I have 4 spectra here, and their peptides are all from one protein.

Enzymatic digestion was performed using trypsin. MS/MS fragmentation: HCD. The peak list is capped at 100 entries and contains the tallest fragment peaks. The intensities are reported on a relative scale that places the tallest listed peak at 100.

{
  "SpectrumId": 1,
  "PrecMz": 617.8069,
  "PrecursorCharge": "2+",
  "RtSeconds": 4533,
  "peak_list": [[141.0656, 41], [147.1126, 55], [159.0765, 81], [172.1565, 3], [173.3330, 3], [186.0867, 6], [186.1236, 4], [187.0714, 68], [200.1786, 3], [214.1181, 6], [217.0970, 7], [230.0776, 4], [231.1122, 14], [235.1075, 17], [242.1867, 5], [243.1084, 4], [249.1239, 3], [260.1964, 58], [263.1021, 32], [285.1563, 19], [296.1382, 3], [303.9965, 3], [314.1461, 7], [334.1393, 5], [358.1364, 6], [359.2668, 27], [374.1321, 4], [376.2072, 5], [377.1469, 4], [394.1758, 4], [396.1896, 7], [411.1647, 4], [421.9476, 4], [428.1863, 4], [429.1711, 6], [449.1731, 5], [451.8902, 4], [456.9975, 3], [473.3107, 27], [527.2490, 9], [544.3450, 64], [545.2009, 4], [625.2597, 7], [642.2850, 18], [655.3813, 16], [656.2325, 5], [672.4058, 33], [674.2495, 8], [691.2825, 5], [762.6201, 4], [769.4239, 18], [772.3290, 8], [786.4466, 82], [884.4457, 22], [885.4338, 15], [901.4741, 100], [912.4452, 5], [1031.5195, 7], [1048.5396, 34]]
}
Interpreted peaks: 147.1126 y1 | 260.1964 y2 | 359.2668 y3 | 473.3107 y4 | 544.3450 y5 | 672.4058 y6 | 786.4466 y7 | 901.4741 y8 | 1048.5396 y9 | 187.0714 b2 | 334.1393 b3 | 242.1867 y2-H2O | 655.3813 y6-NH3 | 769.4239 y7-NH3 | 884.4457 y8-NH3 | 1031.5195 y9-NH3 | 545.2009 b5-H2O | 159.0765 a2 | 186.0867 internal AN | 186.1236 internal NV-CO | 214.1181 internal NV | 230.0776 internal DN | 235.1075 internal FD-CO | 243.1084 internal NQ | 263.1021 internal FD | 285.1563 internal ANV | 314.1461 internal NQA | 358.1364 internal DNQ | 377.1469 internal FDN | 428.1863 internal NQAN | 429.1711 internal DNQA
Leading candidate: GEFDNQANVLK 99%

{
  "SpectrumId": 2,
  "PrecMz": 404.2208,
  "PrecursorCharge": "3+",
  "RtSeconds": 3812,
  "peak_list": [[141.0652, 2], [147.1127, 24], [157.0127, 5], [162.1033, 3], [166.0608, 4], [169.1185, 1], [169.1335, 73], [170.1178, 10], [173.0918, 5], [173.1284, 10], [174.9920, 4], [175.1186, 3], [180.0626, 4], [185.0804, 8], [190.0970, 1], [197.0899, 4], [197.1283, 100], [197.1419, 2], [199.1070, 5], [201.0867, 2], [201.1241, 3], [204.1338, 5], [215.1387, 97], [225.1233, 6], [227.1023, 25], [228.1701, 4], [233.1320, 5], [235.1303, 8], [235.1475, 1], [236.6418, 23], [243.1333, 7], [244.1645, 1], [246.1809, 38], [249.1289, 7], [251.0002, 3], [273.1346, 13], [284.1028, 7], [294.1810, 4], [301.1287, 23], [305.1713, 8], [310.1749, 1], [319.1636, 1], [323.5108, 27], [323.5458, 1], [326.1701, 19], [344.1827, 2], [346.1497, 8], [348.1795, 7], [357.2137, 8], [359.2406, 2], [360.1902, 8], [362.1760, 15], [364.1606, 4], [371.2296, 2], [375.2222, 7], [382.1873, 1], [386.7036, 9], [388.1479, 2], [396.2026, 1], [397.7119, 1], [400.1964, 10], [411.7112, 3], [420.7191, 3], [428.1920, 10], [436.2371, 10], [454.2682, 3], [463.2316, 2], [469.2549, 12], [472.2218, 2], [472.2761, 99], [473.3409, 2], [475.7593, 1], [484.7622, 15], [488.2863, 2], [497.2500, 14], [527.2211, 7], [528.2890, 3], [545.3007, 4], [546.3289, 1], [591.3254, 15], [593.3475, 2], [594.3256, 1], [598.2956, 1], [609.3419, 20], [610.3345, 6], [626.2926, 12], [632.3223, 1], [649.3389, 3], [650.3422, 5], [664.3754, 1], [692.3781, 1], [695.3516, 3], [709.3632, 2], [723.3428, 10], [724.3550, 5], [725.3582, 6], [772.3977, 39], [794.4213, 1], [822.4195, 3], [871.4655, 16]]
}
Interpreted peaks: 147.1127 y1 | 246.1809 y2 | 375.2222 y3 | 472.2761 y4 | 236.6418 y4²⁺ | 305.1713 y5²⁺ | 772.3977 y6 | 386.7036 y6²⁺ | 871.4655 y7 | 436.2371 y7²⁺ | 484.7622 y8²⁺ | 323.5108 y8³⁺ | 243.1333 b2 | 228.1701 y2-H2O | 357.2137 y3-H2O | 454.2682 y4-H2O | 591.3254 y5-H2O | 475.7593 y8-H2O²⁺ | 225.1233 b2-H2O | 215.1387 a2 | 169.1335 internal PV-CO | 197.1283 internal PV | 199.1070 internal PE-CO | 227.1023 internal PE | 273.1346 internal YH-CO | 301.1287 internal YH | 326.1701 internal PEV | 346.1497 internal HPE-H2O | 360.1902 internal PVY | 364.1606 internal HPE | 400.1964 internal VYH | 463.2316 internal HPEV | 497.2500 internal PVYH | 527.2211 internal YHPE | 723.3428 internal PVYHPE
Leading candidate: EIPVYHPEVK 99%

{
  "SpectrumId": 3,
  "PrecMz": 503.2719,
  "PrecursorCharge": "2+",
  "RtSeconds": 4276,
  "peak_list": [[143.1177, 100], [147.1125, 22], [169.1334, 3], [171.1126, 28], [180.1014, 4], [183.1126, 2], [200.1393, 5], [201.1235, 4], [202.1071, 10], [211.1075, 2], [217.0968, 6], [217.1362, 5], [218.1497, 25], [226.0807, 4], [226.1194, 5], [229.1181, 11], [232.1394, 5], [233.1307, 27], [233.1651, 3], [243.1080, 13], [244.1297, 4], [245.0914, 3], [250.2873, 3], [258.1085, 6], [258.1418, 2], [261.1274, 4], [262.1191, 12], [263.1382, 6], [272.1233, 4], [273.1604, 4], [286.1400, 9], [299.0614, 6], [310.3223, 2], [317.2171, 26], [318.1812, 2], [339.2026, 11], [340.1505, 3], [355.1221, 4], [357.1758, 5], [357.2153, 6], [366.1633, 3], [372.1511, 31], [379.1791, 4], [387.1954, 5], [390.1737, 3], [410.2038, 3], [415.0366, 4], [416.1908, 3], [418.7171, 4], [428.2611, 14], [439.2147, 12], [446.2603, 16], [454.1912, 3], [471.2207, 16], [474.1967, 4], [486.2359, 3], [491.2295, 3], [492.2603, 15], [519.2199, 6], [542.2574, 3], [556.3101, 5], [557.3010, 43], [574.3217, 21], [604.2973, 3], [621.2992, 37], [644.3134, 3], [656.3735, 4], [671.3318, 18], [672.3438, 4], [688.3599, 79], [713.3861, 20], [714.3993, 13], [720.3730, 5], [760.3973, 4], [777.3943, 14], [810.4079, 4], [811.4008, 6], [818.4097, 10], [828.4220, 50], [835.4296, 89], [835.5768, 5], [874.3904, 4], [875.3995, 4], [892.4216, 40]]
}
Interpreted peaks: 147.1125 y1 | 218.1497 y2 | 317.2171 y3 | 446.2603 y4 | 574.3217 y5 | 688.3599 y6 | 835.4296 y7 | 171.1126 b2 | 318.1812 b3 | 200.1393 y2-H2O | 201.1235 y2-NH3 | 556.3101 y5-H2O | 671.3318 y6-NH3 | 818.4097 y7-NH3 | 143.1177 a2 | 211.1075 internal EV-H2O | 229.1181 internal EV | 243.1080 internal NQ | 258.1085 internal QE | 262.1191 internal FN | 357.1758 internal QEV | 372.1511 internal NQE | 390.1737 internal FNQ | 471.2207 internal NQEV | 519.2199 internal FNQE
Leading candidate: GLFNQEVAK 99%

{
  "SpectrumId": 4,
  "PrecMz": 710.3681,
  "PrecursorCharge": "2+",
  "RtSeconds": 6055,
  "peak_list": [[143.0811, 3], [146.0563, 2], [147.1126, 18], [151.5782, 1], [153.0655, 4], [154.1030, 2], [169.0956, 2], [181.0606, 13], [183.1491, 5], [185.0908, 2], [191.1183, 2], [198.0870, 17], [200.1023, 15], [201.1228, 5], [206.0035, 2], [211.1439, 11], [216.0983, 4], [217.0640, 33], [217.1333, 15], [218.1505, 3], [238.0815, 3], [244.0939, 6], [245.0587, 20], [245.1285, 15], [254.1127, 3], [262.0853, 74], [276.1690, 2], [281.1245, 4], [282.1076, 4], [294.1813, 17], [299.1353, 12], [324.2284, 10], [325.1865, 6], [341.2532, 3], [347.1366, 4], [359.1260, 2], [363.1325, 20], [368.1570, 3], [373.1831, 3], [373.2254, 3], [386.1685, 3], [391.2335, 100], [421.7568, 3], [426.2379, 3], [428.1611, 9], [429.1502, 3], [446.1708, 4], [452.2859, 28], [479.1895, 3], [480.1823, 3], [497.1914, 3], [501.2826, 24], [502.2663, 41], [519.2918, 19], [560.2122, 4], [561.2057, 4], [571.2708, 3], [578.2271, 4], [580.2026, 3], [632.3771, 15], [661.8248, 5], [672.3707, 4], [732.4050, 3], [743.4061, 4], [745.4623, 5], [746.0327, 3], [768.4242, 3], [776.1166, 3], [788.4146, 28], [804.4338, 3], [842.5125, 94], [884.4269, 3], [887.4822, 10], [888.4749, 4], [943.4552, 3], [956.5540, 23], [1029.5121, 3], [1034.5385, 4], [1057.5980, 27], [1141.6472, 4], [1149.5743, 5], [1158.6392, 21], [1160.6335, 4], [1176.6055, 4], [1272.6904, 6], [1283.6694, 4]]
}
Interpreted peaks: 147.1126 y1 | 294.1813 y2 | 391.2335 y3 | 519.2918 y4 | 632.3771 y5 | 745.4623 y6 | 842.5125 y7 | 421.7568 y7²⁺ | 956.5540 y8 | 1057.5980 y9 | 1158.6392 y10 | 1272.6904 y11 | 262.0853 b2 | 363.1325 b3 | 578.2271 b5 | 1029.5121 b9 | 276.1690 y2-H2O | 373.2254 y3-H2O | 501.2826 y4-H2O | 502.2663 y4-NH3 | 198.0870 b2-CH4SO | 245.0587 b2-NH3 | 299.1353 b3-CH4SO | 446.1708 b4-H2O | 560.2122 b5-H2O | 884.4269 b8-NH3 | 183.1491 internal PL-CO | 211.1439 internal PL | 216.0983 internal NT | 217.1333 internal PF-CO | 245.1285 internal PF | 324.2284 internal PLL | 325.1865 internal NPL | 452.2859 internal PLLQ
Leading candidate: M[Oxidation]NTTNPLLQPFK 99%

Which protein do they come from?
Peptidase M3 (B9G79_03510, A0A1Z3ND55, Bdellovibrio bacteriovorus).

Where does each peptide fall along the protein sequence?
MNTTNPLLQPFK (1-12), GEFDNQANVLK (253-263), EIPVYHPEVK (385-394), GLFNQEVAK (632-640).

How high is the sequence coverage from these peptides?
42 out of 679 residues (6%).